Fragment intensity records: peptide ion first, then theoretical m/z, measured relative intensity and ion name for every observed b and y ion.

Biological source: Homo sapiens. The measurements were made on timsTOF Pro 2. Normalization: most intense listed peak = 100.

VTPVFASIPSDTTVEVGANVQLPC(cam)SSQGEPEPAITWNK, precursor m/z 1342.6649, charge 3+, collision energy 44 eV
1643.853:12 = b16
1606.264:45 = y30^2+
1415.742:43 = b14
1316.673:30 = b13
1306.126:12 = y24^2+
1241.616:15 = y11
1241.605:42 = y23^2+
1215.626:45 = b12
1128.042:100 = y20^2+
1114.578:12 = b11
1071.020:27 = y19^2+
1055.552:53 = y9
1021.486:28 = y18^2+
900.915:29 = y16^2+
829.457:51 = y7
815.466:64 = b8
702.382:66 = b7
661.367:29 = y5
615.350:48 = b6
548.283:55 = y4
447.235:60 = y3

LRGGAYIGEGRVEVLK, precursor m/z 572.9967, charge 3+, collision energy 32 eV
1358.718:6 = b13
1262.710:20 = y11
1099.647:4 = y10
986.563:22 = y9
929.541:26 = y8
917.484:4 = b9
800.499:13 = y7
788.441:18 = b8
785.939:35 = b15^2+
731.420:28 = b7
729.397:33 = b14^2+
695.888:14 = y13^2+
679.862:100 = b13^2+
667.377:19 = y12^2+
618.336:36 = b6
615.341:20 = b12^2+
587.376:4 = y5
565.807:18 = b11^2+
488.308:22 = y4
459.246:36 = b9^2+
455.272:36 = b5
400.753:22 = y7^2+
359.265:9 = y3
260.197:38 = y2

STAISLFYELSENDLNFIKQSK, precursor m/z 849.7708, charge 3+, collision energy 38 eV
1664.849:8 = y14
1535.806:8 = y13
1422.722:8 = y12
1335.690:9 = y11
1206.648:8 = y10
1180.113:21 = y20^2+
1144.594:33 = y19^2+
1092.605:9 = y9
1088.052:38 = y18^2+
1044.536:21 = y17^2+
987.994:100 = y16^2+
914.460:58 = y15^2+
864.494:60 = y7
832.928:37 = y14^2+
768.407:44 = y13^2+
750.451:9 = y6
720.393:46 = b7
711.865:50 = y12^2+
603.382:48 = y5
573.324:37 = b6
490.298:34 = y4
460.240:36 = b5
373.208:8 = b4
362.203:21 = y3
260.124:94 = b3

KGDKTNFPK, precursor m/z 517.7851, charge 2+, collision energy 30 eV
906.468:80 = y8
888.457:18 = b8
849.446:16 = y7
791.405:72 = b7
734.420:16 = y6
644.336:8 = b6
606.325:45 = y5
530.293:20 = b5
505.277:51 = y4
429.246:50 = b4
391.234:100 = y3
301.151:42 = b3
244.166:48 = y2

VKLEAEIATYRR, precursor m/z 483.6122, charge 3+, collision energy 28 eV
1108.575:2 = y9
979.532:4 = y8
908.495:6 = y7
779.452:2 = y6
675.380:15 = y11^2+
666.368:10 = y5
611.333:100 = y10^2+
595.331:15 = y4
554.791:35 = y9^2+
541.334:5 = b5
494.283:3 = y3
490.270:53 = y8^2+
454.751:11 = y7^2+
390.230:28 = y6^2+
341.255:2 = b3
333.688:9 = y5^2+
331.220:6 = y2
298.169:4 = y4^2+
228.171:13 = b2

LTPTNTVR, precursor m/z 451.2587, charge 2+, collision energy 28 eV
788.426:24 = y7
687.378:100 = y6
590.326:46 = y5
489.278:14 = y4
375.235:16 = y3
274.187:13 = y2

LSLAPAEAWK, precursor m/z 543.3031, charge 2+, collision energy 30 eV
972.515:47 = y9
885.483:38 = y8
772.399:12 = y7
701.362:100 = y6
604.309:23 = y5
533.272:23 = y4
404.229:74 = y3
333.192:24 = y2

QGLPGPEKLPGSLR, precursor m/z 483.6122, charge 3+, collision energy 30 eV
996.584:23 = y9
807.436:27 = b8
770.488:46 = y7
642.393:38 = y6
632.375:35 = y12^2+
575.833:51 = y11^2+
529.309:100 = y5
498.795:25 = y9^2+
450.269:23 = y8^2+
432.257:10 = y4
396.224:33 = b4
299.171:73 = b3
288.203:41 = y2

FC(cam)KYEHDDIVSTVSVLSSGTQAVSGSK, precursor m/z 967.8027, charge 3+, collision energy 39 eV
1681.753:20 = b14
1594.721:20 = b13
1394.604:10 = b11
1307.680:24 = y14
1307.573:23 = b10
1306.121:21 = b24^2+
1262.605:23 = b23^2+
1220.648:36 = y13
1213.071:23 = b22^2+
1208.504:11 = b9
1177.552:24 = b21^2+
1121.580:25 = y12
1113.523:44 = b20^2+
1062.999:21 = b19^2+
1034.488:45 = b18^2+
1008.496:96 = y11
990.972:76 = b17^2+
947.456:53 = b16^2+
921.464:13 = y10
890.914:70 = b15^2+
841.380:23 = b14^2+
834.432:100 = y9
797.864:43 = b13^2+
777.410:39 = y8
748.330:83 = b12^2+
697.806:14 = b11^2+
676.362:54 = y7
654.290:41 = b10^2+
604.756:23 = b9^2+
561.293:36 = y12^2+
548.304:27 = y6
548.214:31 = b8^2+
477.267:81 = y5
378.198:46 = y4
291.166:34 = y3

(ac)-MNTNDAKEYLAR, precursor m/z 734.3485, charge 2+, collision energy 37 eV
1180.596:45 = y10
1079.548:42 = y9
965.505:35 = y8
946.393:38 = b8
850.478:52 = y7
779.441:29 = y6
651.346:49 = y5
618.219:11 = b5
522.303:11 = y4
389.149:100 = b3
288.101:34 = b2

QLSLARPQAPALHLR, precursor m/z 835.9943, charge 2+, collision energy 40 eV
1496.870:40 = b14
1383.786:100 = b13
1246.727:15 = b12
1002.584:21 = y9
965.553:19 = b9
777.473:34 = y7
706.436:52 = y6
669.404:85 = b6
425.262:16 = y3
329.182:60 = b3

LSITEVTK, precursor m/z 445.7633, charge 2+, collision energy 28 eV
777.435:67 = y7
690.403:14 = y6
577.319:100 = y5
544.298:54 = b5
476.271:53 = y4
347.229:49 = y3
248.160:18 = y2

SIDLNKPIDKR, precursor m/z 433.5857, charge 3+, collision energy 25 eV
870.516:62 = y7
756.473:68 = y6
671.372:41 = b6
628.378:68 = y5
549.817:99 = y9^2+
543.277:54 = b5
492.303:52 = y8^2+
435.761:100 = y7^2+
418.241:18 = y3
303.214:32 = y2